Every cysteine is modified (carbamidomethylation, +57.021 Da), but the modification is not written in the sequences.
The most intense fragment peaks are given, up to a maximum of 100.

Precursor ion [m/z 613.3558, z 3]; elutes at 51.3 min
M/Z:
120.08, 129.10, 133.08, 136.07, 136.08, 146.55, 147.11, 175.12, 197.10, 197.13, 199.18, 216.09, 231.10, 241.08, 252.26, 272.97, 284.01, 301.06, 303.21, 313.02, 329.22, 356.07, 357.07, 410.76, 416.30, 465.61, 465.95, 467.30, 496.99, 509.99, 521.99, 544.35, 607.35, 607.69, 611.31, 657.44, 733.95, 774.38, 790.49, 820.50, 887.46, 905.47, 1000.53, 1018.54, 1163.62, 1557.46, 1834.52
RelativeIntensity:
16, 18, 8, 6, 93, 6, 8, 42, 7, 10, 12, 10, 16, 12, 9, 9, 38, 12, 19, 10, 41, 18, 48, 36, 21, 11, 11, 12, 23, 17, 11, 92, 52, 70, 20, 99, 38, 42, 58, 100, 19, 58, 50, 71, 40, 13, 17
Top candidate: EELTRYLLYLQIKR
Probability: 99%
Alternatives: none
Calculated monoisotopic mass: 1837.0462 Da; Precursor mass error: -0.3 ppm; Share of listed intensity explained: 76%; Bond coverage: 9 of 13; From protein: FERM domain-containing protein 3 (FRMD3, A2A2Y4); Location: 121-134; Organism: Homo sapiens
Marked peaks:
mz,ion
136.08,Y immonium
175.12,y1
231.10,a2
241.08,b2-H2O
303.21,y2
329.22,y5^2
410.76,y6^2
416.30,y3
467.30,y7^2
544.35,y4
607.35,precursor-H2O^3
607.69,precursor-NH3^3
611.31,b5-H2O
657.44,y5
733.95,y11^2
774.38,b6-H2O
790.49,y12^2
820.50,y6
887.46,b7-H2O
905.47,b7
1000.53,b8-H2O
1018.54,b8
1163.62,b9-H2O

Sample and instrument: The sample was prepared from Homo sapiens. The peptides come from proteins digested with trypsin. The fragmentation method was HCD.